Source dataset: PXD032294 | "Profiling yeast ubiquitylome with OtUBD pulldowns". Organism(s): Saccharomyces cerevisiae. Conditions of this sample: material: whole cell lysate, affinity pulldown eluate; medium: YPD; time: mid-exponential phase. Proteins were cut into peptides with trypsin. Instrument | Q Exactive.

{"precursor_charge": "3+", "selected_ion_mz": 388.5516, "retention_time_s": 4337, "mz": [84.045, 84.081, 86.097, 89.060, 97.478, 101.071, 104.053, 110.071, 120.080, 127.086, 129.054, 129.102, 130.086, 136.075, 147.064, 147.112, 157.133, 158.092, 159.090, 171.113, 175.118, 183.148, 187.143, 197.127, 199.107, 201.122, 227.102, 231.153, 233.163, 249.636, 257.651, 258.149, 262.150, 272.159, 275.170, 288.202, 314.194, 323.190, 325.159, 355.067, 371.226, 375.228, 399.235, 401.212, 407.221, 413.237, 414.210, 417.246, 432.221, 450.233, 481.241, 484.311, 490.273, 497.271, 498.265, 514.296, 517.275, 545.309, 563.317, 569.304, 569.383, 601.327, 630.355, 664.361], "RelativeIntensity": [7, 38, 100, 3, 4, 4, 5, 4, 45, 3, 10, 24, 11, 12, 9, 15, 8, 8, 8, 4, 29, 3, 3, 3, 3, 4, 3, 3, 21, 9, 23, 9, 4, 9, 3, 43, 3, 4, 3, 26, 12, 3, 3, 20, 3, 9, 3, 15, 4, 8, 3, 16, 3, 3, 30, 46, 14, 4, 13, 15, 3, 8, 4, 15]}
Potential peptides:
- KFSSLSPELR	confident, 99%
PTMs: none
Monoisotopic mass: 1162.6346 Da
Precursor error: -1.4 ppm
Bond coverage: 6 of 9
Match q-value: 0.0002
Source protein: Lysophospholipase NTE1 (NTE1, Q04958)
Position in protein: 629-638
Precursor neutral mass: 1162.633 Da
Ions assigned: 84.045 (imm. E-H2O), 84.081 (imm. K-NH3), 86.097 (imm. L/I), 120.080 (imm. F), 158.092 (y1-NH3), 175.118 (y1), 199.107 (internal PE-CO), 201.122 (internal SL), 227.102 (internal PE), 257.651 (y4++), 288.202 (y2), 399.235 (y3-H2O), 417.246 (y3), 432.221 (b4-H2O), 450.233 (b4), 497.271 (y4-NH3), 514.296 (y4), 545.309 (b5-H2O), 563.317 (b5), 601.327 (y5)